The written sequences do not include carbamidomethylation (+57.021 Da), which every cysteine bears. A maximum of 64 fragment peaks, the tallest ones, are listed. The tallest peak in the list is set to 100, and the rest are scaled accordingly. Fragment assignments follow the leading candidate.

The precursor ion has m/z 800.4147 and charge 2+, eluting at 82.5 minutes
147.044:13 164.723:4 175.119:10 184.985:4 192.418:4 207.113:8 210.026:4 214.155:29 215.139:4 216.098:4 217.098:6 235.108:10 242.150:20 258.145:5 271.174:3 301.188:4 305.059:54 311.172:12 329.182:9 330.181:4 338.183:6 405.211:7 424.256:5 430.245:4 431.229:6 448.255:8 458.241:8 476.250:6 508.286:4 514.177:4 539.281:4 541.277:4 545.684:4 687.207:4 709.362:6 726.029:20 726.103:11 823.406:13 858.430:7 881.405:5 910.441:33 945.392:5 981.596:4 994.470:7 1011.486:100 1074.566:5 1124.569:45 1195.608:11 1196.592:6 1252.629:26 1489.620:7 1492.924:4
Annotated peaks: 175.119 = y1 +R, 338.183 = y2 +Y, 508.286 = y4 +GI, 709.362 = y6 +NS, 823.406 = y7 +N, 910.441 = y8 +S, 1011.486 = y9 +T, 1124.569 = y10 +I, 1195.608 = y11 +A, 1252.629 = y12 +G, 235.108 = b2 +FS, 405.211 = b4 +LG, 476.250 = b5 +A, 217.098 = b2-H2O, 330.181 = b3-H2O, 458.241 = b5-H2O, 207.113 = a2, 448.255 = a5, 215.139 = IT internal, 242.150 = LGA internal, 258.145 = SLG internal, 329.182 = SLGA internal
Peptide matches:
1) FSLGAITSNNSGIYR, 0.99
PTMs: none
Molecular formula: C70H110N20O23
Calculated mass: 1598.8053 Da
Precursor error: +6.0 ppm
Matched intensity: 58%
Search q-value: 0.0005
Protein: Alpha-1B-glycoprotein (A1bg, Q19LI2)
Protein positions: 81-95

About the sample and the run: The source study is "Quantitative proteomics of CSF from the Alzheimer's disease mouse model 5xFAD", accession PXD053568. The sample was prepared from Mus musculus. Sample conditions: material: cerebrospinal fluid. Enzyme: trypsin. The measurements used Q Exactive HF as the mass spectrometer and HCD for fragmentation.